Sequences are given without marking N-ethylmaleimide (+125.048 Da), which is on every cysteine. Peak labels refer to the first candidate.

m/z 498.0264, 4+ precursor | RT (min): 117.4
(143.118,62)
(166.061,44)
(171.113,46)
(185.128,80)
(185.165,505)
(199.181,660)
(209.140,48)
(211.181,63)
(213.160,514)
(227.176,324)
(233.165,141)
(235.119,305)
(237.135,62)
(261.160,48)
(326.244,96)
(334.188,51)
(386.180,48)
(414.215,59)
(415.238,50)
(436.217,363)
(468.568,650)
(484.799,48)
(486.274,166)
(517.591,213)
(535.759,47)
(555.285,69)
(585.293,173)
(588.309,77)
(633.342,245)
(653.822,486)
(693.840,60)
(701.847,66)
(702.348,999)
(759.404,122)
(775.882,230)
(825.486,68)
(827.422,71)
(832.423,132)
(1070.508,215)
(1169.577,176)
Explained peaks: 185.128 is y1, 415.238 is y3, 486.274 is y4, 633.342 is y5, 827.422 is y7, 414.215 is y7(2+), 1070.508 is y9, 535.759 is y9(2+), 1169.577 is y10, 585.293 is y10(2+), 653.822 is y11(2+), 436.217 is y11(3+), 702.348 is y12(2+), 468.568 is y12(3+), 775.882 is y13(2+), 517.591 is y13(3+), 832.423 is y14(2+), 555.285 is y14(3+), 588.309 is y15(3+), 227.176 is b2, 326.244 is b3, 693.840 is y12-NH3(2+), 199.181 is a2, 143.118 is AV-CO internal, 171.113 is AV internal, 185.165 is LV-CO internal, 209.140 is HV-CO internal, 213.160 is LV internal, 233.165 is LF-CO internal, 235.119 is PH internal, 237.135 is HV internal, 261.160 is LF internal, 334.188 is PHV internal
Peptide: ILVLFPHVNEGHFAVMR[Label:13C(6)15N(4)] (prob. 99%)
Modifications: a heavy SILAC label on R17 | Formula: C87[13C]6H143N21[15N]4O21S | Mass error: +3.6 ppm | Matched intensity: 94% | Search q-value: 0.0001 | Source protein: RE07815p (Ugt317A1, Q9W228) | Organism: Drosophila melanogaster | Observed mass: 1988.076 Da | Order not shown by the fragments: N9-E10, G11-H12, V15-M16

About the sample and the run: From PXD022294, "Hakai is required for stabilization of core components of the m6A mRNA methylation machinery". Taxon: Drosophila melanogaster. Experimental condition: strain: S2R+; material: cells; silac mix: Hakai knockdown (heavy) vs lacZ control knockdown (light), forward. Enzyme: trypsin. These are HCD spectra acquired on Q Exactive Plus.